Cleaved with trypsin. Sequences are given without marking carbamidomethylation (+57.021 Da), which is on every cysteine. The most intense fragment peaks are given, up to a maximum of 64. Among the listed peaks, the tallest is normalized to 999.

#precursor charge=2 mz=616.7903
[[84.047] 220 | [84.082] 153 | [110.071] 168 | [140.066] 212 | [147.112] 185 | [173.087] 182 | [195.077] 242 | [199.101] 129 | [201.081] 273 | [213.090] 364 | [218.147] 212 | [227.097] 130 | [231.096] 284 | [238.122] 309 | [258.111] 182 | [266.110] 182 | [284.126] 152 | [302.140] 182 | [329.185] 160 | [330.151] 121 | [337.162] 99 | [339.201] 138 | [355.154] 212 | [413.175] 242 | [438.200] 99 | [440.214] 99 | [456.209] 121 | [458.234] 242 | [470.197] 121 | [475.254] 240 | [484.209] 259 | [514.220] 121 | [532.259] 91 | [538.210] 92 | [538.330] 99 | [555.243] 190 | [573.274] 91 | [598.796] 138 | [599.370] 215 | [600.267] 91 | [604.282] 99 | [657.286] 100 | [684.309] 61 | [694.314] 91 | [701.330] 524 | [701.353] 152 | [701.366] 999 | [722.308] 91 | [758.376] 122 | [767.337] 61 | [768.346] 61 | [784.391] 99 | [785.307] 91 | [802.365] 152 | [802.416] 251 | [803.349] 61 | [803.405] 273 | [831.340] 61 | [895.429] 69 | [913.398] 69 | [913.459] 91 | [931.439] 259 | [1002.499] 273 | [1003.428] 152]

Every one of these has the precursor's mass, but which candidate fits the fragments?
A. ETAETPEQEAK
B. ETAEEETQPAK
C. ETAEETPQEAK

A, sequence ETAETPEQEAK. The b and y ion matches total 10 for A, 7 for B and 8 for C.

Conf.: almost certain, 99%
Explained peaks: 147.112 y1+ +K | 218.147 y2+ +A | 475.254 y4+ +QE | 604.282 y5+ +E | 701.353 y6+ +P | 802.416 y7+ +T | 931.439 y8+ +E | 1002.499 y9+ +A | 231.096 b2+ +ET | 302.140 b3+ +A | 329.185 y3-H2O+ | 458.234 y4-NH3+ | 684.309 y6-NH3+ | 784.391 y7-H2O+ | 913.398 y8-H2O+ | 213.090 b2-H2O+ | 284.126 b3-H2O+ | 413.175 b4-H2O+ | 514.220 b5-H2O+ | 456.209 int TPEQ | 484.209 int PEQE | 555.243 int PEQEA | 84.047 imm(E-H2O) | 84.082 imm(K-NH3)